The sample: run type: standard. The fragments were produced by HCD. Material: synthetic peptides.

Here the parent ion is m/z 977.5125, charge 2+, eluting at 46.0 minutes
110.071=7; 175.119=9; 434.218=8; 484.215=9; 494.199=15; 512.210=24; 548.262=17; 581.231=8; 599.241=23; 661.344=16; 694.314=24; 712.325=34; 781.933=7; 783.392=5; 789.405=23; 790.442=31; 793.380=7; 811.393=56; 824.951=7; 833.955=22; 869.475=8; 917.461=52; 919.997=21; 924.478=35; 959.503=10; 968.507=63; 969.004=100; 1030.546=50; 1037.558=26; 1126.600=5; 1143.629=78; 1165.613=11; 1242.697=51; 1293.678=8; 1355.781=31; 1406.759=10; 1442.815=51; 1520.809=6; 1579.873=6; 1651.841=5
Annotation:
| m/z | ion |
|---|---|
| 175.119 | y1 +R |
| 434.218 | y3 +MQ |
| 548.262 | y4 +N |
| 661.344 | y5 +L |
| 789.405 | y6 +Q |
| 917.461 | y7 +Q |
| 1030.546 | y8 +L |
| 1143.629 | y9 +L |
| 1242.697 | y10 +V |
| 1355.781 | y11 +L |
| 1442.815 | y12 +S |
| 1579.873 | y13 +H |
| 790.442 | y13²⁺ |
| 833.955 | y14²⁺ +S |
| 869.475 | y15²⁺ +A |
| 919.997 | y16²⁺ +T |
| 512.210 | b5 |
| 599.241 | b6 +S |
| 712.325 | b7 +L |
| 811.393 | b8 +V |
| 924.478 | b9 +L |
| 1037.558 | b10 +L |
| 1165.613 | b11 +Q |
| 1293.678 | b12 +Q |
| 1406.759 | b13 +L |
| 1520.809 | b14 +N |
| 1651.841 | b15 +M |
| 1126.600 | y9-NH3 |
| 781.933 | y13-NH3²⁺ |
| 824.951 | y14-H2O²⁺ |
| 494.199 | b5-H2O |
| 581.231 | b6-H2O |
| 694.314 | b7-H2O |
| 793.380 | b8-H2O |
| 484.215 | a5 |
| 968.507 | p-H2O²⁺ |
| 969.004 | p-NH3²⁺ |
| 110.071 | imm(H) |
Peptide matches:
1. DTASHSLVLLQQLNMQR [0.99]
Modifications: none | Formula: C82H140N26O27S | Calculated monoisotopic mass: 1953.0102 Da | Measured neutral mass: 1953.010 Da